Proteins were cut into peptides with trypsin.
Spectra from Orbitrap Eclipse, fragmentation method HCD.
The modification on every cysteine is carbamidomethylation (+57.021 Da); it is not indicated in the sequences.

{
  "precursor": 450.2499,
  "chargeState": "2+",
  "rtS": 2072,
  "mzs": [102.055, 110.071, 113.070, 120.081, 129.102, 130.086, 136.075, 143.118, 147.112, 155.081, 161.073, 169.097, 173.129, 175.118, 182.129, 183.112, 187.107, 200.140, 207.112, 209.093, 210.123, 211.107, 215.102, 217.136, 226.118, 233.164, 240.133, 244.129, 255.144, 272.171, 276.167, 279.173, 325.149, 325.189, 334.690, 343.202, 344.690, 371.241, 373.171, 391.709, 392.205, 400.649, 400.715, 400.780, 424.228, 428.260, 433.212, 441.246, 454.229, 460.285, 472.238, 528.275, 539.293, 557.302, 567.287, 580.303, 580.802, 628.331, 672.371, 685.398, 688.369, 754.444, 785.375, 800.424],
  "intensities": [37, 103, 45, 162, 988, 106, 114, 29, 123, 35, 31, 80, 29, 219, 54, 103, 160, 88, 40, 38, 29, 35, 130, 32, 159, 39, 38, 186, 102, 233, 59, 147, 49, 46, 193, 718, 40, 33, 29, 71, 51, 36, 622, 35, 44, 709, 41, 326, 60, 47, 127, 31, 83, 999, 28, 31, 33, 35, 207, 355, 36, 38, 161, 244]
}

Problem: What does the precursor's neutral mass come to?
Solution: From (m/z − 1.00728) × 2 we get 898.485 Da.

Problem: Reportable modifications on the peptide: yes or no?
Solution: No, none.

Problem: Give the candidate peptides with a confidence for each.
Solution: VDKEGVPR (99%)

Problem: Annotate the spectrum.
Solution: 102.06 imm(E), 175.12 y1, 187.11 a2, 215.10 b2, 244.13 int DK, 255.14 y2-NH3, 272.17 y2, 325.19 b3-H2O, 334.69 y6-NH3^2+, 371.24 y3, 373.17 int DKE, 391.71 y7-H2O^2+, 392.21 y7-NH3^2+, 400.72 y7^2+, 428.26 y4, 441.25 p-H2O^2+, 454.23 b4-H2O, 472.24 b4, 539.29 y5-H2O, 557.30 y5, 628.33 b6, 685.40 y6, 800.42 y7

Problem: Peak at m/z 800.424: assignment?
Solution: m/z 800.424 is identified as y7, representing the last 7 residues (DKEGVPR), charge 1+.

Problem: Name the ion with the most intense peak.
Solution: Peak at m/z 557.302, assigned y5: the last 5 residues (EGVPR), charge 1+.

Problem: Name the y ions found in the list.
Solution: y1, y2, y3, y4, y5, y6 and y7.

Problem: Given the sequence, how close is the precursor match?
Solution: That is an error of -2.2 ppm, since the calculated m/z is 450.2509.